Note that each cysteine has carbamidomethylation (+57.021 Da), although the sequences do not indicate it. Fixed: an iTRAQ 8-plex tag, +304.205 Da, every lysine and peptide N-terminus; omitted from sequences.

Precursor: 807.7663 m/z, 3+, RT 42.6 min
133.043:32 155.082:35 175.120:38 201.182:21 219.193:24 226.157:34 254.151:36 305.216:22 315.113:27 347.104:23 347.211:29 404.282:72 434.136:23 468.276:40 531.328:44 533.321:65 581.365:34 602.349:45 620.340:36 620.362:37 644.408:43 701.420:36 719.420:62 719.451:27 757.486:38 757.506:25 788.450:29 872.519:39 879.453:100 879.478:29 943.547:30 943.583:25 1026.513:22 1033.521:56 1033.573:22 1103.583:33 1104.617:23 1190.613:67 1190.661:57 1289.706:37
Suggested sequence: VESVCPGVVSCADILAITAR
Confidence in the match: very strong
Mods: only the fixed ones
Theoretical neutral mass: 2420.2710 Da
Mass error: +2.5 ppm
Matched intensity: 69%
Backbone bonds with an ion: 16 of 19
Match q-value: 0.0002
Order not shown by the fragments: P6-G7, A16-I17, T18-A19
Labelled peaks: imm. C(cam) (133.043), int. PG (155.082), y1 (175.120), int. PGV (254.151), int. CPG (315.113), int. CAD (347.104), y3 (347.211), b1 (404.282), int. SCAD (434.136), y5 (531.328), b2 (533.321), b3-H2O (602.349), b3 (620.362), y6 (644.408), b4-H2O (701.420), b4 (719.420), y7 (757.486), y8 (872.519), b5 (879.453), y9 (943.547), b7 (1033.521), y10 (1103.583), y11 (1190.613), y12 (1289.706)

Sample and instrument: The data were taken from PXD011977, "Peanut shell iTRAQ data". Origin (species): Arachis hypogaea. Conditions of this sample: run type: fraction series; material: shell; extract: high-pH reversed-phase peptide fraction; itraq channels: mixed treatment conditions. Enzymatic digestion was performed using trypsin. Recorded on TripleTOF 5600.